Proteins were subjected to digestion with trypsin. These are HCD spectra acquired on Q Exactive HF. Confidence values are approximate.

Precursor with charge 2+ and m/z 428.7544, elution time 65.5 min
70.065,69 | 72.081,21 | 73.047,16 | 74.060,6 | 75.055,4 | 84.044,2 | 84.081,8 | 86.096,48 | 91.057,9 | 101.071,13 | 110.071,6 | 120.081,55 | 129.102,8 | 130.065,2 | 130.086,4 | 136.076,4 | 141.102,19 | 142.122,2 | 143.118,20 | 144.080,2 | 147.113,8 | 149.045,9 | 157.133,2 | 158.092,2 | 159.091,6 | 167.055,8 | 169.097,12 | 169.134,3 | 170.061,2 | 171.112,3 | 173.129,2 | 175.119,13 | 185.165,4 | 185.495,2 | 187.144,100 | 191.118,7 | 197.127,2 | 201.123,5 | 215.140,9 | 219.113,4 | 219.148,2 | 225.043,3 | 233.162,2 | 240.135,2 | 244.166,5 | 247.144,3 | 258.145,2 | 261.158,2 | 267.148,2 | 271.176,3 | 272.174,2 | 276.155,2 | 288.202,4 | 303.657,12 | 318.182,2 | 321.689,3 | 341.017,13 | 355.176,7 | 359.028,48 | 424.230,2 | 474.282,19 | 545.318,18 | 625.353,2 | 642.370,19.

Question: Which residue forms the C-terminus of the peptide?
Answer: That is arginine (R).

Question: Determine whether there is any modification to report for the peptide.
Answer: The answer is no.

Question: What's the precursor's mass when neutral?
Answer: The neutral mass is 855.494 Da, from (m/z − 1.00728) × 2.

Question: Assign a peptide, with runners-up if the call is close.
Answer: TLPAWIR 0.98

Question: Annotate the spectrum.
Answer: y1+ = 175.119, y2+ = 288.202, y3+ = 474.282, y4+ = 545.318, y5+ = 642.370, y5++ = 321.689, b2+ = 215.140, y1-NH3+ = 158.092, y2-NH3+ = 271.176, b2-H2O+ = 197.127, a1+ = 74.060, a2+ = 187.144, internal PA-CO = 141.102, internal PA = 169.097, internal PAW = 355.176, Imm-P = 70.065, Imm-L/I = 86.096, Imm-W = 159.091

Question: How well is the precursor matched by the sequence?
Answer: The computed m/z is 428.7556; the error is therefore -2.8 ppm.

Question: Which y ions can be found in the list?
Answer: y1, y2, y3, y4 and y5.

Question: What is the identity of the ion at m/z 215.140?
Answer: At m/z 215.140: b2+, corresponding to the first 2 residues (TL), charge 1+.

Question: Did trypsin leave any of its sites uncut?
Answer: None present.